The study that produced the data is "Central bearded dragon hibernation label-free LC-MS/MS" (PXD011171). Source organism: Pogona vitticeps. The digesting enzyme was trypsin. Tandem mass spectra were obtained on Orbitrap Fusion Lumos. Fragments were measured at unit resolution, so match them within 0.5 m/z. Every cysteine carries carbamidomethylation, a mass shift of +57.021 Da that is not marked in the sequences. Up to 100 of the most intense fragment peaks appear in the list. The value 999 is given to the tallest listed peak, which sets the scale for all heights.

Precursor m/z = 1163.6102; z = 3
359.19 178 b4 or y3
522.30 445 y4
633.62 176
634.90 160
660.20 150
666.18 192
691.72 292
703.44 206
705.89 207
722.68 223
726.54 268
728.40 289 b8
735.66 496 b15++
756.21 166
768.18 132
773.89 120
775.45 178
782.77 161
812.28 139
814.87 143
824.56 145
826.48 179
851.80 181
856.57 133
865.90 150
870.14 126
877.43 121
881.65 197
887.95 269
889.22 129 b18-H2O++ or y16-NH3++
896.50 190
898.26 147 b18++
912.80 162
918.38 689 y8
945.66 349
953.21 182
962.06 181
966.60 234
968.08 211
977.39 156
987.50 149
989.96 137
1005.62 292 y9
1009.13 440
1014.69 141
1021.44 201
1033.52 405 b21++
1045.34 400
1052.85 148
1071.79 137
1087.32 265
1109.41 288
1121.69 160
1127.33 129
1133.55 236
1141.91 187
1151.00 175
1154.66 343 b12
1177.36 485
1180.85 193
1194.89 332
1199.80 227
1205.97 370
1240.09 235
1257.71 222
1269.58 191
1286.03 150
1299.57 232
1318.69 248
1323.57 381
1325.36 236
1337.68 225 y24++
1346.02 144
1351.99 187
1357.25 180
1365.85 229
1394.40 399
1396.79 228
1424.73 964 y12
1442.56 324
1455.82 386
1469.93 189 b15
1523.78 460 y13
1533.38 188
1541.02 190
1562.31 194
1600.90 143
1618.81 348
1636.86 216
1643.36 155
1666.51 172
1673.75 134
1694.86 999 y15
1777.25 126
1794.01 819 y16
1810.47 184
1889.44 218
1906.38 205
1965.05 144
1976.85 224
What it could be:
1. SALSAGKISPEIIDSLIVGNVMQCSPDAIYLAR | highly likely
Modified residues: only the fixed ones
Calculated monoisotopic mass: 3487.8055 Da
Mass error: +0.9 ppm
Source protein: 3-ketoacyl-CoA thiolase, mitochondrial (ACAA2, A0A6J0VCB2)
Position in protein: 39-71
Protein's organism: Pogona vitticeps
Observed mass: 3487.809 Da
Residues whose order the peaks leave open: S1-I8, P10-I12, I13-S15, G19-N20, M22-C24, P26-I29, Y30-R33